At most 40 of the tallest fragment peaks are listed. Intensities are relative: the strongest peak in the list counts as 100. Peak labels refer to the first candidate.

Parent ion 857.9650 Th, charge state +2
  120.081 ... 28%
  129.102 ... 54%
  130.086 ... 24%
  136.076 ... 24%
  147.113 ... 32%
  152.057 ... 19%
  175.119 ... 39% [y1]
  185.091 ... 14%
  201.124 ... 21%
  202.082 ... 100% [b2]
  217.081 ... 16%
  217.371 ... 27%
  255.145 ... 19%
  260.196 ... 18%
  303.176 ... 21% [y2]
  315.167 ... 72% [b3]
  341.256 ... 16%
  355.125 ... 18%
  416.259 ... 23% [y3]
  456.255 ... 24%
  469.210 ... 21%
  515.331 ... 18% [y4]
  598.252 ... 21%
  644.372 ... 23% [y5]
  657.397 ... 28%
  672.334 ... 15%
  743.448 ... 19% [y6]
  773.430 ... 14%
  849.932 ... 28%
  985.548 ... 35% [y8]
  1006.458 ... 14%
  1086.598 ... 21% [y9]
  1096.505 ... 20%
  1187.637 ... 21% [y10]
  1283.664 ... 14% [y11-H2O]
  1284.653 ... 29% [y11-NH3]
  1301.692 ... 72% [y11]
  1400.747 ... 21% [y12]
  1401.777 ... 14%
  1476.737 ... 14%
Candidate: SNLVNTTNQVEVLQR
Match confidence: fairly confident
Precursor error: +8.4 ppm; Cleavages seen: 12 of 14; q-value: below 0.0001; Organism: Danio rerio; Residues the ladder does not order: S1-N2, N8-Q9

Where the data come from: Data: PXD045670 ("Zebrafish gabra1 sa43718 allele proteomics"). The analysed material came from Danio rerio. Conditions of this sample: material: whole brain homogenate. Protease for the digest: trypsin. MS/MS acquired on Q Exactive.